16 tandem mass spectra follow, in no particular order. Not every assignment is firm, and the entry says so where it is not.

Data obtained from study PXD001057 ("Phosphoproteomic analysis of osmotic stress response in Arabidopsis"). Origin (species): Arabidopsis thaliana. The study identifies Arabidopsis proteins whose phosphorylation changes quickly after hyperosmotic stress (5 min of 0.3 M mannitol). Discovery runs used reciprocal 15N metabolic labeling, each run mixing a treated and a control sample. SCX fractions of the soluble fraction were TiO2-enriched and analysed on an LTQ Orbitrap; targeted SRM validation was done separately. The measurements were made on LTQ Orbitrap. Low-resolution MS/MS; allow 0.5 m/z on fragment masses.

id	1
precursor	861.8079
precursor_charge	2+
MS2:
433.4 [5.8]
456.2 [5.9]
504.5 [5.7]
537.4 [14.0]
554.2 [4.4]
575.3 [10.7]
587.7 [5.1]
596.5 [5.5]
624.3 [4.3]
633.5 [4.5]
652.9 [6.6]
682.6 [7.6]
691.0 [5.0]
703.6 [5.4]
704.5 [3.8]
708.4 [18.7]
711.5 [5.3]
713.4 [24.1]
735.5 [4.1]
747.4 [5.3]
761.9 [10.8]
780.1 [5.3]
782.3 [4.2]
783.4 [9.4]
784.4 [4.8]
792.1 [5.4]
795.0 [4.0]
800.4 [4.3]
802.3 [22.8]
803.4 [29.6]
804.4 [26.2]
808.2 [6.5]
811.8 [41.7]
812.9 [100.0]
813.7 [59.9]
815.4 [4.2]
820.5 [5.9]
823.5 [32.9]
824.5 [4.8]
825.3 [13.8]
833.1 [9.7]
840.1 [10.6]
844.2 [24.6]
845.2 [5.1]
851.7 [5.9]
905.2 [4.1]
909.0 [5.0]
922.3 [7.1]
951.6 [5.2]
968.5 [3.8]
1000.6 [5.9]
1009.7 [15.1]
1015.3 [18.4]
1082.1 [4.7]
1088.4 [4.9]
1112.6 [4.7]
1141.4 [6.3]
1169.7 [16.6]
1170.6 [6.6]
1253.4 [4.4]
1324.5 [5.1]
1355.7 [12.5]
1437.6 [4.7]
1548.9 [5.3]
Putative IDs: {"SLS(+79.97)GEC(+57.02)SVDGNSC(+57.02)DR": "55%", "S(+79.97)LSGEC(+57.02)SVDGNSC(+57.02)DR": "45%"}
The fragments leave the site open.
Neutral mass: 1721.601 Da
Peak identities (best match): 433.4 -> y3-NH3, 456.2 -> b5-H3PO4, 537.4 -> y4, 554.2 -> b5, 633.5 -> y5-H2O, 703.6 -> b7-H3PO4, 708.4 -> y6, 761.9 -> y13 2+, 783.4 -> b7-H2O, 784.4 -> b7-H2O isotope, 802.3 -> b8-H3PO4, 812.9 -> parent-H3PO4 2+, 823.5 -> y7, 824.5 -> y7 isotope, 1009.7 -> y9, 1015.3 -> b9, 1088.4 -> b11-H3PO4, 1169.7 -> y10, 1170.6 -> y10 isotope, 1355.7 -> y12

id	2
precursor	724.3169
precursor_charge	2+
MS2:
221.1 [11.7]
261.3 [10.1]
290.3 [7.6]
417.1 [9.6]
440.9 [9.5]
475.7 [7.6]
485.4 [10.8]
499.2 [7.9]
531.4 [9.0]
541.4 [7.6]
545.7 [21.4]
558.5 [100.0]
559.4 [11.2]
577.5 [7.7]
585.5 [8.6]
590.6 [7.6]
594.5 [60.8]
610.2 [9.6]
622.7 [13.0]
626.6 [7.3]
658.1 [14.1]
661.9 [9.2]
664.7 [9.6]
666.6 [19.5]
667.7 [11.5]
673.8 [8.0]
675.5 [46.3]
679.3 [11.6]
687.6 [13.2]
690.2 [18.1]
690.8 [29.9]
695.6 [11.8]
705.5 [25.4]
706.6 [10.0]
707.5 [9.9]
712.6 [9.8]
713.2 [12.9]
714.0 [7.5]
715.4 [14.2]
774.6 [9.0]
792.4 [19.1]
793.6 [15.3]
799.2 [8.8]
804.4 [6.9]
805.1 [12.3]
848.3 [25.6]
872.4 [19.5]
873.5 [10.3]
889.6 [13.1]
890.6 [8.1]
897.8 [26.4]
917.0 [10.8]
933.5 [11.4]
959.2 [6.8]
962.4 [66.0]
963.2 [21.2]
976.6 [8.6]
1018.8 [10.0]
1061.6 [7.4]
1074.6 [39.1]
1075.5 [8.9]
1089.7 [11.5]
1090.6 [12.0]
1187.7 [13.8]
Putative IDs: {"FLLSDS(+79.97)FPGNDR": "90%", "FLLS(+79.97)DSFPGNDR": "10%"}
The fragments leave the site open.
PTMs: phosphorylation on S6
Explained intensity: 39%
Neutral mass: 1446.619 Da
Peak identities (best match): 261.3 -> b2, 290.3 -> y2, 541.4 -> y5-NH3, 558.5 -> y5 or b5-H2O, 594.5 -> y10 2+, 675.5 -> parent-H3PO4 2+, 705.5 -> y6, 706.6 -> y6 isotope, 774.6 -> y7-H3PO4, 872.4 -> y7, 873.5 -> y7 isotope, 889.6 -> b8-H3PO4, 976.6 -> y9-H3PO4, 1074.6 -> y9, 1075.5 -> y9 isotope, 1089.7 -> y10-H3PO4, 1187.7 -> y10

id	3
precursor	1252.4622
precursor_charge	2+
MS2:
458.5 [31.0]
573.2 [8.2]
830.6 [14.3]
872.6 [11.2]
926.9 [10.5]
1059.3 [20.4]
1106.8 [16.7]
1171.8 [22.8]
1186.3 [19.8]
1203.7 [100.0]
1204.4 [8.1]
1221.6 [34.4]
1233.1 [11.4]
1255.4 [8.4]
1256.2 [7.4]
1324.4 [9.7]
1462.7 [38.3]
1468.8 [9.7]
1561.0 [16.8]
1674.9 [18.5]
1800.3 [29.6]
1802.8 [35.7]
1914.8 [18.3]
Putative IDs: unassigned
Neutral mass: 2502.910 Da

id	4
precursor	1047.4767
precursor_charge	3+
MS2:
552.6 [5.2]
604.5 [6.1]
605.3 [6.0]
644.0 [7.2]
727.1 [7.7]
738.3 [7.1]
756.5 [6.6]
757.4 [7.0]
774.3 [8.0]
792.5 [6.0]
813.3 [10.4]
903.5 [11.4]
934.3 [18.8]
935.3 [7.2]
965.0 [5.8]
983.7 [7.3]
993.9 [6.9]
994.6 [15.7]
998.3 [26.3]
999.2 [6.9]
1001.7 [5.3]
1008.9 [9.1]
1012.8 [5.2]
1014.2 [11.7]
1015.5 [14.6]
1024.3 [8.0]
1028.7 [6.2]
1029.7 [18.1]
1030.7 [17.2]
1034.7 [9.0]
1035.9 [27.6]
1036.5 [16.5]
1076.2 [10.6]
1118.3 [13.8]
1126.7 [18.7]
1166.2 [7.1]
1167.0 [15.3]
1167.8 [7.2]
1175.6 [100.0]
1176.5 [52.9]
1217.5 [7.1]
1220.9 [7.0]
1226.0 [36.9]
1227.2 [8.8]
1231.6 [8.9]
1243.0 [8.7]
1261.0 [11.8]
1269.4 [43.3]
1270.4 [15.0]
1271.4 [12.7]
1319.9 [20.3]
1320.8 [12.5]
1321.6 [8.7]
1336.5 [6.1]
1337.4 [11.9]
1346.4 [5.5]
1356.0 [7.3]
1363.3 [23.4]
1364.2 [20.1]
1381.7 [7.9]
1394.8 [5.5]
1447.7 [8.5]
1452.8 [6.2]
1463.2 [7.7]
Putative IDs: no peptide assigned
Neutral mass: 3139.408 Da

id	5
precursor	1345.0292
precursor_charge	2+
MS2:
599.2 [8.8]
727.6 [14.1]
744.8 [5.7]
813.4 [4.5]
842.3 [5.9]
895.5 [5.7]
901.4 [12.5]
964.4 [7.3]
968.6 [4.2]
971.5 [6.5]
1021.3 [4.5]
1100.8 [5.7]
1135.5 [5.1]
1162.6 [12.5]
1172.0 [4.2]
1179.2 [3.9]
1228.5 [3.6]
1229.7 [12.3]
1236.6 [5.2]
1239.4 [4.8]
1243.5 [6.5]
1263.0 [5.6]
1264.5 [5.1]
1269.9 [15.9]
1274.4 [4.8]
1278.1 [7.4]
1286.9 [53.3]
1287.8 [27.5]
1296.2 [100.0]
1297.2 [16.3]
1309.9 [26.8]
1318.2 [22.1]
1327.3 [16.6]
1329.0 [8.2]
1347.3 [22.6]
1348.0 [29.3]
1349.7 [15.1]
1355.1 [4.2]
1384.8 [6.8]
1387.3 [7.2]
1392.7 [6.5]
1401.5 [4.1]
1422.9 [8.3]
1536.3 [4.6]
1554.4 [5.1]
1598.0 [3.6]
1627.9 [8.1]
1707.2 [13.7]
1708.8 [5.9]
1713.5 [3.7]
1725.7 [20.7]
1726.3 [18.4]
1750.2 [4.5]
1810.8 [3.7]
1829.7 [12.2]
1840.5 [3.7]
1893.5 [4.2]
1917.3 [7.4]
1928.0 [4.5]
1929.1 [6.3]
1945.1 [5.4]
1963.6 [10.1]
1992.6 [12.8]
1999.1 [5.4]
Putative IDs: {"SFLLDDASDGNES(+79.97)GTEEDQSAFM(+15.99)K": "70%", "SFLLDDASDGNESGT(+79.97)EEDQSAFM(+15.99)K": "25%"}
The fragments leave the site open.
Neutral mass: 2688.044 Da
Peak identities (best match): 599.2 -> y5, 727.6 -> y6, 842.3 -> y7, 971.5 -> y8, 1135.5 -> b11, 1162.6 -> y21-H2O 2+, 1179.2 -> y22-H3PO4 2+, 1236.6 -> a12, 1264.5 -> b12, 1296.2 -> parent-H3PO4 2+, 1725.7 -> y15, 1829.7 -> y17-H3PO4 or b17-H2O, 1840.5 -> y16, 1992.6 -> b19-H3PO4

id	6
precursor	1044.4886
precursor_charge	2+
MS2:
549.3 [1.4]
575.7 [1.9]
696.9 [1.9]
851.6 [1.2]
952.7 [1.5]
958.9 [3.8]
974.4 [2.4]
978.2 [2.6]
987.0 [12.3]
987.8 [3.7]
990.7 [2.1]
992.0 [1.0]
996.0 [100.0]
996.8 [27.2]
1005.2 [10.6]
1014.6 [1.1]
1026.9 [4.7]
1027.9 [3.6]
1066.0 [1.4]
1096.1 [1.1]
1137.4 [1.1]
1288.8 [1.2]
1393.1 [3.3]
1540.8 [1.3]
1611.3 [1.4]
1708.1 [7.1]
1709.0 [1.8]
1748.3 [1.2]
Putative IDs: unidentified
Neutral mass: 2086.963 Da

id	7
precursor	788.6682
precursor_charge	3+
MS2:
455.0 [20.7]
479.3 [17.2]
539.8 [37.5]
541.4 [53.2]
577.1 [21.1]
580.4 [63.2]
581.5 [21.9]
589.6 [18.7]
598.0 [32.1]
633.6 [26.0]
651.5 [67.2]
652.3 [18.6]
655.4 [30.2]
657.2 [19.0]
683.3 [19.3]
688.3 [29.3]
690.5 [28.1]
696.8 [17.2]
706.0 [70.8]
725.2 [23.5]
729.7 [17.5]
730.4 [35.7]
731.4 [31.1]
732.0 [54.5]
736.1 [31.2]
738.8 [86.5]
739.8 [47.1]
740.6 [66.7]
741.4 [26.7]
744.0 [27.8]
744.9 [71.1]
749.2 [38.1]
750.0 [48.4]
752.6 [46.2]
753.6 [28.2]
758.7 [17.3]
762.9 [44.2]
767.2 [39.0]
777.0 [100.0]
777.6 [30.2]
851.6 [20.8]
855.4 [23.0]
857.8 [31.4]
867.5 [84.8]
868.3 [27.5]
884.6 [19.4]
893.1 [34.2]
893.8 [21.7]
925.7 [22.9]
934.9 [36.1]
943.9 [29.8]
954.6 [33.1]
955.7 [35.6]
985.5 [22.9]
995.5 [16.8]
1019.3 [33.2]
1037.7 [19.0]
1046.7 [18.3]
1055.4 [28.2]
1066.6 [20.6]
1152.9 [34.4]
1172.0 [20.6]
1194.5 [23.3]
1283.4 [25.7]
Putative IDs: {"SSS(+79.97)ARGDNPELDTSDTATTSGSK": "40%", "SS(+79.97)SARGDNPELDTSDTATTSGSK": "30%", "S(+79.97)SSARGDNPELDTSDTATTSGSK": "25%"}
The fragments leave the site open.
Neutral mass: 2362.983 Da
Peak identities (best match): 479.3 -> y5, 541.4 -> b10 2+, 580.4 -> y6, 581.5 -> y6 isotope, 598.0 -> b11 2+, 651.5 -> y7, 652.3 -> y7 isotope, 655.4 -> b12 2+, 706.0 -> b13 2+, 752.6 -> y8, 753.6 -> y8 isotope, 855.4 -> b8, 857.8 -> b16 2+, 867.5 -> y9, 893.1 -> b17 2+, 943.9 -> b18 2+, 954.6 -> y10, 1037.7 -> b20 2+, 1046.7 -> y21-H3PO4 2+, 1194.5 -> b11

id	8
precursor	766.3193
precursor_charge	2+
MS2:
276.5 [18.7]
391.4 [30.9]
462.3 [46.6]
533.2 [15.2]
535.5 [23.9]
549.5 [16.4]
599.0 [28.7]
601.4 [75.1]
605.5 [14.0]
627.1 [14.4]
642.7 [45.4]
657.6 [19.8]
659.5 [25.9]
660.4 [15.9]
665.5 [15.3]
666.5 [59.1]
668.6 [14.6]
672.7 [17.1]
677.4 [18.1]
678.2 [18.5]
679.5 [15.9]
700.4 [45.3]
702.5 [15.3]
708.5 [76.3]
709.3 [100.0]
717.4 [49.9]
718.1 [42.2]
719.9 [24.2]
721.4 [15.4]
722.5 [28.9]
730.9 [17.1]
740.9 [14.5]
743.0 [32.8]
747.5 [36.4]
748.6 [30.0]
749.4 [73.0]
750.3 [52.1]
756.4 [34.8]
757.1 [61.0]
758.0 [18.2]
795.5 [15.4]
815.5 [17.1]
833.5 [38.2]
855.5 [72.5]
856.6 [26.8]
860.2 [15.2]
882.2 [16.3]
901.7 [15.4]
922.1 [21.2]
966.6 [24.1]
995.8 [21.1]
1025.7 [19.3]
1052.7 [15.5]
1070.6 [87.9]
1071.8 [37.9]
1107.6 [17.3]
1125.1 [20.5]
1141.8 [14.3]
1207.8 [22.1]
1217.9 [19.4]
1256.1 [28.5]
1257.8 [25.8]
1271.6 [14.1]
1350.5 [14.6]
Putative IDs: {"AENFSQSS(+79.97)PIDEK": "85%", "AENFSQS(+79.97)SPIDEK": "15%"}
The fragments leave the site open.
PTMs: phosphorylation on S8
Explained intensity: 32%
Neutral mass: 1530.624 Da
Peak identities (best match): 276.5 -> y2, 391.4 -> y3, 462.3 -> b4, 549.5 -> b5, 601.4 -> y5, 666.5 -> y11 2+, 677.4 -> b6, 717.4 -> parent-H3PO4 2+, 730.9 -> y12 2+, 757.1 -> parent-H2O 2+, 833.5 -> b8-H3PO4, 855.5 -> y7, 856.6 -> y7 isotope, 1070.6 -> y9

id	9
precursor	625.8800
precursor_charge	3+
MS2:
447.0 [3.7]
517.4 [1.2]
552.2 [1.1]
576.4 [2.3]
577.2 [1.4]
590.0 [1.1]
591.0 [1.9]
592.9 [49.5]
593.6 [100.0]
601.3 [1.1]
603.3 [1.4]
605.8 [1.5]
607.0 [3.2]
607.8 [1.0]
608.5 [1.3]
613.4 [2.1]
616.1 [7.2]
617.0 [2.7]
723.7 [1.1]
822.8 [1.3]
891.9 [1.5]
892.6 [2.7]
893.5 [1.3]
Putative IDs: no peptide assigned
Neutral mass: 1874.618 Da

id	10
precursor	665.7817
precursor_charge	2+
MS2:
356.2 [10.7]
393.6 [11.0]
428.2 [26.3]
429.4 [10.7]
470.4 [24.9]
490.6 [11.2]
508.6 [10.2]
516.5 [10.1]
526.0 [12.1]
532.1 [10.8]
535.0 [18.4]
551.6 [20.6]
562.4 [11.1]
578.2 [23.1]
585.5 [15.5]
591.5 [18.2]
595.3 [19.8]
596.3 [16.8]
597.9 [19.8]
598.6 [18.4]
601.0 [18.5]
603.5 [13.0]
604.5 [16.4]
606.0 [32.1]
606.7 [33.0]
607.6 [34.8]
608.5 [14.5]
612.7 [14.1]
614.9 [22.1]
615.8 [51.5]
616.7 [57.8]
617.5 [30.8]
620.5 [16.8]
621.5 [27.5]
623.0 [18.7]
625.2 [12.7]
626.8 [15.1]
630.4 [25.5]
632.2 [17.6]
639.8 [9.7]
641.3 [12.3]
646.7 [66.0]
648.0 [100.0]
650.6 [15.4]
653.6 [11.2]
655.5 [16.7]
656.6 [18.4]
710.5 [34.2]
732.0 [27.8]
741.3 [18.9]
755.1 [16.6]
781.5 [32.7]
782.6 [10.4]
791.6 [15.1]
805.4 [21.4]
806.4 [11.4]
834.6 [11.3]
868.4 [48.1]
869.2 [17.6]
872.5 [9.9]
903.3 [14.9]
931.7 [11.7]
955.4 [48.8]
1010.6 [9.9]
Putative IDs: {"FDLSSADS(+79.97)PPSK": "85%", "FDLSSADSPPS(+79.97)K": "10%"}
The fragments leave the site open.
PTMs: phosphorylation on S8
Explained intensity: 28%
Neutral mass: 1329.549 Da
Peak identities (best match): 428.2 -> y4, 535.0 -> y10 2+, 595.3 -> y5, 616.7 -> parent-H3PO4 2+, 621.5 -> b6, 710.5 -> y6, 781.5 -> y7, 782.6 -> y7 isotope, 805.4 -> b8-H3PO4, 806.4 -> b8-H3PO4 isotope, 868.4 -> y8, 869.2 -> y8 isotope, 903.3 -> b8, 955.4 -> y9

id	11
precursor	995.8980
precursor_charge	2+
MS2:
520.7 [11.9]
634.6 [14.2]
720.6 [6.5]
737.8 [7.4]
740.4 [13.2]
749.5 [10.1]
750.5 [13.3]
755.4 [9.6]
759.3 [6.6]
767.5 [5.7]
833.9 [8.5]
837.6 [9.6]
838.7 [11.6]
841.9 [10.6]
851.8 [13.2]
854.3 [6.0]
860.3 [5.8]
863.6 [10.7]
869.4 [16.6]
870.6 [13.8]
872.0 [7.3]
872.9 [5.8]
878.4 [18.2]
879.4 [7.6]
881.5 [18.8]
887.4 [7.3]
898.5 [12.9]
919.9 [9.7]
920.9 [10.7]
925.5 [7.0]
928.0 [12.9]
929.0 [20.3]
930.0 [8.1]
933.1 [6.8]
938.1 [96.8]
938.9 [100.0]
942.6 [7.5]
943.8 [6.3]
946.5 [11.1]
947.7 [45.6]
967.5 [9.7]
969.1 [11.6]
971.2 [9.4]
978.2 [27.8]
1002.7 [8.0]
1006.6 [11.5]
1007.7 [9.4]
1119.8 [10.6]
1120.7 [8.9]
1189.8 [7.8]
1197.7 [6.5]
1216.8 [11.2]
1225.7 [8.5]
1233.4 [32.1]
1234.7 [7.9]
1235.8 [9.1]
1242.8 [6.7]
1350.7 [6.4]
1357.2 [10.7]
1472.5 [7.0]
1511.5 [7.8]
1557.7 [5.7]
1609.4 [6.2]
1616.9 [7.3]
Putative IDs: none found
Neutral mass: 1989.781 Da

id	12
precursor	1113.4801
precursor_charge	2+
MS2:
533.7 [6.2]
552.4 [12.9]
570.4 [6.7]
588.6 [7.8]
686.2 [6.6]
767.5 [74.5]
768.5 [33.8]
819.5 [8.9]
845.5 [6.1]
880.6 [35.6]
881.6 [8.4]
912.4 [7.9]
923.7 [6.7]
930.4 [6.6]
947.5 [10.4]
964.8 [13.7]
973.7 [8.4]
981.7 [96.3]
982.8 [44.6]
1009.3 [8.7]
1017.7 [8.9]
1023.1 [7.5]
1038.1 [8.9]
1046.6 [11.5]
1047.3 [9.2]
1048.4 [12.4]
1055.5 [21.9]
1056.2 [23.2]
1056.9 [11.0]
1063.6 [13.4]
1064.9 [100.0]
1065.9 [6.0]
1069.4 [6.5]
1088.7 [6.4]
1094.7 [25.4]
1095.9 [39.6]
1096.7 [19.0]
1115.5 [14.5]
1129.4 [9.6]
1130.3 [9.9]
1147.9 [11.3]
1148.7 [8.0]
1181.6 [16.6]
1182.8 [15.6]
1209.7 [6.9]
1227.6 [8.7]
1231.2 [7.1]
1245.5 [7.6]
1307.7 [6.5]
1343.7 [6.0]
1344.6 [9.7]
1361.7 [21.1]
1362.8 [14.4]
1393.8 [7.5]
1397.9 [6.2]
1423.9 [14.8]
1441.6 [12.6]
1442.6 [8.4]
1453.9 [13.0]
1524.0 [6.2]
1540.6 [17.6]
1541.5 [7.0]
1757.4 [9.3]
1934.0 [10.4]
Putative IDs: {"NSTS(+79.97)SESGSQSITLSQEEFK": "40%", "NS(+79.97)TSSESGSQSITLSQEEFK": "30%", "NST(+79.97)SSESGSQSITLSQEEFK": "15%", "NSTSS(+79.97)ESGSQSITLSQEEFK": "15%"}
The fragments leave the site open.
Neutral mass: 2224.946 Da
Peak identities (best match): 552.4 -> y4, 686.2 -> b6, 767.5 -> y6, 768.5 -> y6 isotope, 819.5 -> b9-H3PO4, 880.6 -> y7, 881.6 -> y7 isotope, 947.5 -> b10-H3PO4, 981.7 -> y8, 982.8 -> y8 isotope, 1056.9 -> y19 2+, 1064.9 -> parent-H3PO4 2+, 1094.7 -> y9, 1115.5 -> b11-NH3, 1181.6 -> y10, 1182.8 -> y10 isotope, 1227.6 -> b12-H2O, 1245.5 -> b12, 1361.7 -> b14-H3PO4, 1362.8 -> b14-H3PO4 isotope, 1453.9 -> y13, 1524.0 -> y14-NH3

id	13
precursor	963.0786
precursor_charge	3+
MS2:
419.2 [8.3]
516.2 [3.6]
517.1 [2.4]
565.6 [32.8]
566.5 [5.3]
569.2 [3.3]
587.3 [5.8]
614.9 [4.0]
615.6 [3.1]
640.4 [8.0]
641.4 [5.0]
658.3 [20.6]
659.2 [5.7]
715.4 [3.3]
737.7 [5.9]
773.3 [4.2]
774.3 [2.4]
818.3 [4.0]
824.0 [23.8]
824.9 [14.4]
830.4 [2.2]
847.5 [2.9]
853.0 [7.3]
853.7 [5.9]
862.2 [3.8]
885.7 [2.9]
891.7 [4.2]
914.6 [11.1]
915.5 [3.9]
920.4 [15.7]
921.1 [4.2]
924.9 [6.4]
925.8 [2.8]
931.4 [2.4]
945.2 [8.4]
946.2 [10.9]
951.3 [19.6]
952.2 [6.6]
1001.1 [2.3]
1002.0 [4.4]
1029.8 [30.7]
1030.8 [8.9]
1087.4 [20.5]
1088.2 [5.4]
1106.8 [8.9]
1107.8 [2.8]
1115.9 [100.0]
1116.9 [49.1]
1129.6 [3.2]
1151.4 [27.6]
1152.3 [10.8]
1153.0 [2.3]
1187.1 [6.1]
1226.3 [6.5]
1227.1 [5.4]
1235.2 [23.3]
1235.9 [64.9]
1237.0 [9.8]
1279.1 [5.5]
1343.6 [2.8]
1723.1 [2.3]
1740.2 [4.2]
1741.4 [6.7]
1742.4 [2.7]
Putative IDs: unidentified
Neutral mass: 2886.214 Da

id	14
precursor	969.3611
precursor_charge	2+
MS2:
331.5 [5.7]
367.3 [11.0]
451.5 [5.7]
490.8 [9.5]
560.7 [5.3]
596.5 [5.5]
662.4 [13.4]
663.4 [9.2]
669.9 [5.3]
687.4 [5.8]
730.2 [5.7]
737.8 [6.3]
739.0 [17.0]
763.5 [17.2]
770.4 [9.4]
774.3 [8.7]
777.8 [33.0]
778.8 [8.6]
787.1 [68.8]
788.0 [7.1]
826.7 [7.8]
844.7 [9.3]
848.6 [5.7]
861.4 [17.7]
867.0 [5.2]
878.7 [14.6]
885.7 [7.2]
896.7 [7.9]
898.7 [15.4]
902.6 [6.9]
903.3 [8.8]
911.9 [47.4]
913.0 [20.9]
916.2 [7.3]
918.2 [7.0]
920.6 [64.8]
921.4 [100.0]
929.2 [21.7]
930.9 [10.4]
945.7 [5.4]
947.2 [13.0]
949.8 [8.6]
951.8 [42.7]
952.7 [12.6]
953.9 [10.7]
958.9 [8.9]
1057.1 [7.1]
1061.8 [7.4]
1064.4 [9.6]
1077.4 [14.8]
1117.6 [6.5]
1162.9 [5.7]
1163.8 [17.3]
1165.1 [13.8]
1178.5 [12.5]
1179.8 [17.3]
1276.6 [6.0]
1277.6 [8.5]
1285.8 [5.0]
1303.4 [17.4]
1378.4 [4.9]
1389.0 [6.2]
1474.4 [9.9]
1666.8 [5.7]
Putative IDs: {"YSDPAQNGEDSSGSGGS(+79.97)SR": "45%", "YSDPAQNGEDSSGSGGSS(+79.97)R": "45%", "YSDPAQNGEDSSGS(+79.97)GGSSR": "5%"}
The fragments leave the site open.
Neutral mass: 1936.708 Da
Peak identities (best match): 662.4 -> b6, 687.4 -> y7, 763.5 -> y9-H3PO4, 774.3 -> y8, 777.8 -> y16-H2O 2+, 787.1 -> y16 2+, 844.7 -> y17 2+, 861.4 -> y9, 920.6 -> parent-H3PO4 2+, 1064.4 -> y12-H3PO4, 1077.4 -> b10, 1178.5 -> y13-H3PO4, 1276.6 -> y13, 1378.4 -> b14-NH3

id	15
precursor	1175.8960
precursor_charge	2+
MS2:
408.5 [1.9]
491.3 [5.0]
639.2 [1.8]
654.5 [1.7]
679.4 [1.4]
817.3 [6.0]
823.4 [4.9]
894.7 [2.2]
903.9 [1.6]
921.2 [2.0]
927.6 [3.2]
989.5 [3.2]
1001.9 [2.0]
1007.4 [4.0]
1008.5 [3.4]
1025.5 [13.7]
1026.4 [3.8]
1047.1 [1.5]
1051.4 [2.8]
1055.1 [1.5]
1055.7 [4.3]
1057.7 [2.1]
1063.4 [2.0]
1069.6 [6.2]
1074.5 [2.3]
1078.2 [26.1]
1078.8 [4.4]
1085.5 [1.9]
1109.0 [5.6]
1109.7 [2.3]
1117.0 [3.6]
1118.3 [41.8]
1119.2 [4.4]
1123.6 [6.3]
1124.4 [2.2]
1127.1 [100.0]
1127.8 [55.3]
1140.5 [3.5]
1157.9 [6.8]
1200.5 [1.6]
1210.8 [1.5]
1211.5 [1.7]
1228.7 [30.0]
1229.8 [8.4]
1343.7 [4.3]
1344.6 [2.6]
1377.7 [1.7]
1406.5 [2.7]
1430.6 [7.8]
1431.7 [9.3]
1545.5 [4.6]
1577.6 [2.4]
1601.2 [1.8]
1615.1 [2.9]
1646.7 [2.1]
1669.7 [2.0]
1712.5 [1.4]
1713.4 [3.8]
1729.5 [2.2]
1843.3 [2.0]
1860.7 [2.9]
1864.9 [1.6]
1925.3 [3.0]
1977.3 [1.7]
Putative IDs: {"S(+79.97)GPDSDS(+79.97)DSDGPQEYYTGGEK": "55%", "S(+79.97)GPDS(+79.97)DSDSDGPQEYYTGGEK": "20%", "SGPDS(+79.97)DS(+79.97)DSDGPQEYYTGGEK": "20%"}
The fragments leave the site open.
Neutral mass: 2349.777 Da
Peak identities (best match): 491.3 -> y5, 639.2 -> b6, 817.3 -> y7, 823.4 -> b8-H3PO4, 921.2 -> b8, 1025.5 -> b10-H3PO4, 1026.4 -> b10-H3PO4 isotope, 1057.7 -> y9-NH3, 1074.5 -> y9, 1127.1 -> parent-H3PO4 2+, 1228.7 -> y11, 1229.8 -> y11 isotope, 1343.7 -> y12, 1344.6 -> y12 isotope, 1430.6 -> y13, 1860.7 -> b16

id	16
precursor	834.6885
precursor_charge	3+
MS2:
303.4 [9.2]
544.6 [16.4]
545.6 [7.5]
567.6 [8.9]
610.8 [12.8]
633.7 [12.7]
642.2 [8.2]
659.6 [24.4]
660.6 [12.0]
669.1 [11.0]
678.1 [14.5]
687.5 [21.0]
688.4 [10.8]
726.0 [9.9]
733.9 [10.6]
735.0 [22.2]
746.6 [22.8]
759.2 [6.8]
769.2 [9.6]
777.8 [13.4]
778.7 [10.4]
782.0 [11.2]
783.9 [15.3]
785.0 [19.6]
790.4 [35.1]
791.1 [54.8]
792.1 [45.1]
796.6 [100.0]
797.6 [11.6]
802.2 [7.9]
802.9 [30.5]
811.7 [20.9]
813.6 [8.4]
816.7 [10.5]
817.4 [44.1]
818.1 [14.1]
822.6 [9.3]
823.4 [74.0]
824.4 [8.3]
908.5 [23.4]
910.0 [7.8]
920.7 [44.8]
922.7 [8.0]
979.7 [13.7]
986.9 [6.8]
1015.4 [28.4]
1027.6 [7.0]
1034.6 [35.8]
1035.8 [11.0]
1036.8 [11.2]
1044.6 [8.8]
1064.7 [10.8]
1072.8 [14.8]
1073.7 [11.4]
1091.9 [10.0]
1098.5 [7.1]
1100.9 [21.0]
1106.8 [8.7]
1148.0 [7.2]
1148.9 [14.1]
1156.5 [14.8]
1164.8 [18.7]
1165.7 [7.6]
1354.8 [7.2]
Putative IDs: {"AGTEN(+0.98)GRPSSSS(+79.97)AANNSSSDQIQR": "25%", "AGTEN(+0.98)GRPSS(+79.97)SSAANNSSSDQIQR": "25%", "AGTEN(+0.98)GRPS(+79.97)SSSAANNSSSDQIQR": "20%", "AGTEN(+0.98)GRPSSS(+79.97)SAANNSSSDQIQR": "20%"}
The fragments leave the site open.
Neutral mass: 2501.044 Da
Peak identities (best match): 303.4 -> y2, 544.6 -> y4, 545.6 -> y4 isotope, 633.7 -> b13-H2O 2+, 659.6 -> y5, 660.6 -> y5 isotope, 669.1 -> b14-H2O 2+, 678.1 -> b14 2+, 687.5 -> b7, 688.4 -> b7 isotope, 726.0 -> b15-H2O 2+ or y21-H3PO4 3+, 735.0 -> b15 2+, 746.6 -> y6, 802.2 -> parent-H3PO4 3+, 816.7 -> y15 2+, 908.5 -> y17 2+, 920.7 -> y8, 922.7 -> b19 2+, 1015.4 -> y19 2+, 1027.6 -> b11-H2O, 1034.6 -> y9, 1072.8 -> y20 2+, 1100.9 -> b22 2+, 1164.8 -> b23 2+, 1354.8 -> b14